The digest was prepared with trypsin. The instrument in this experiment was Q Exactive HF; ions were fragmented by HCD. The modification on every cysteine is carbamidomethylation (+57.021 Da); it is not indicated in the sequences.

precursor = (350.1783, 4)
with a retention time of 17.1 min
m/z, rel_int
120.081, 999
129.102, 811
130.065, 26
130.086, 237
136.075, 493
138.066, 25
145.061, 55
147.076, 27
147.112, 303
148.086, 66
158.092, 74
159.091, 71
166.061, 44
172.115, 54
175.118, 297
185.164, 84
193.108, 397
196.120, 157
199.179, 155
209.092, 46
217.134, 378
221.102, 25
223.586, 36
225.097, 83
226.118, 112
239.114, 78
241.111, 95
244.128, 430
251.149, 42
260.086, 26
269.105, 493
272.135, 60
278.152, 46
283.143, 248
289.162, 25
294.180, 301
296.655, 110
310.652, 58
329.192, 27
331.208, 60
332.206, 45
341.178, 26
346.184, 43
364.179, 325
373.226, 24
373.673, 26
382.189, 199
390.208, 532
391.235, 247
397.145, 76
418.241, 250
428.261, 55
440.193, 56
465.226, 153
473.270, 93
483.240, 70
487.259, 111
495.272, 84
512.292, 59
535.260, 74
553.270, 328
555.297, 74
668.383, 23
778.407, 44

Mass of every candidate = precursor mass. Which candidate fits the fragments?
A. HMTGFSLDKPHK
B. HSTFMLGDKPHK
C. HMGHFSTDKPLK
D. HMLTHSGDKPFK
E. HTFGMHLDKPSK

Candidate D, HMLTHSGDKPFK. b and y ions matched to peaks: 2 for A, 2 for B, 2 for C, 10 for D and 2 for E.

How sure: 0.99
Peak annotations:
mz,ion
120.081,Imm-F
129.102,y1-H2O
130.086,y1-NH3
147.112,y1
196.120,y3++
241.111,a2
260.086,internal-SGD
269.105,b2
294.180,y2
310.652,b5++
341.178,internal-DKP
364.179,b3-H2O
373.673,b7-H2O++
382.189,b3
391.235,y3
397.145,internal-HSGD
440.193,b8++
465.226,b4-H2O
483.240,b4
778.407,y7